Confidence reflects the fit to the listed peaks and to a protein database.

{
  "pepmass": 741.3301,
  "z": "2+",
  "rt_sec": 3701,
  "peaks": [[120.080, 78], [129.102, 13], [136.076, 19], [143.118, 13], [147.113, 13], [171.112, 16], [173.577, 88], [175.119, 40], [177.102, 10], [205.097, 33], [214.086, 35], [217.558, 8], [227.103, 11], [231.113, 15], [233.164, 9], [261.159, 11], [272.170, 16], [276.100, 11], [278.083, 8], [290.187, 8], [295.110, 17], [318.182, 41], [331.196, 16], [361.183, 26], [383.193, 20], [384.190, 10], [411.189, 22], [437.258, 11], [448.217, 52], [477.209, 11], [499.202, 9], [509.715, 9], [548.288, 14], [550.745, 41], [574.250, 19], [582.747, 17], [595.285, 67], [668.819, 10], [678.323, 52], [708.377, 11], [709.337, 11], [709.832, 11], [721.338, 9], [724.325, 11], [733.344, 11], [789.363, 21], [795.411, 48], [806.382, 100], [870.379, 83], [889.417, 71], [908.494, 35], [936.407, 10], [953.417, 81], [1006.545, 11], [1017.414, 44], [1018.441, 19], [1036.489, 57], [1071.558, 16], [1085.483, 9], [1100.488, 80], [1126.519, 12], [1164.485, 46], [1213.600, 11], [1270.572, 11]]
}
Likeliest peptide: FGIFM[Oxidation]QM[Oxidation]FSGER
Assignment confidence: 99%
PTMs: oxidation on M5 and oxidation on M7 | Chemical formula: C66H96N16O19S2 | Precursor error: -1.5 ppm | Explained intensity: 53% | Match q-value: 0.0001 | Source protein: Lacrein (Gm1553, Q66VB7) | Protein positions: 67-78 | Species: Mus musculus | Order taken from the database: F1-G2, Q6-M7, G10-E11
Fragment ions: [(120.080, "Imm-F"), (175.119, "y1"), (177.102, "a2"), (205.097, "b2"), (290.187, "a3"), (318.182, "b3"), (361.183, "y3"), (448.217, "y4"), (548.288, "b5-CH4SO"), (550.745, "y9-CH4SO++"), (582.747, "y9++"), (595.285, "y5"), (678.323, "y6-CH4SO"), (709.337, "precursor-CH4SO++"), (806.382, "y7-CH4SO"), (870.379, "y7"), (953.417, "y8-CH4SO"), (1017.414, "y8"), (1100.488, "y9-CH4SO"), (1164.485, "y9")]

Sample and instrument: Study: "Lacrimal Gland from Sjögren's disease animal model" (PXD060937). The biological material was derived from Mus musculus. Recorded for this sample: material: lacrimal gland; strain: NOR/LtJ (NOD-derived); health: Sjögren's disease model (dry eye); time: 38 weeks of age; extract: urea lysate, S-Trap tryptic digest. For digestion, trypsin was used. For these measurements the instrument was Orbitrap Fusion ETD and fragmentation was done by HCD.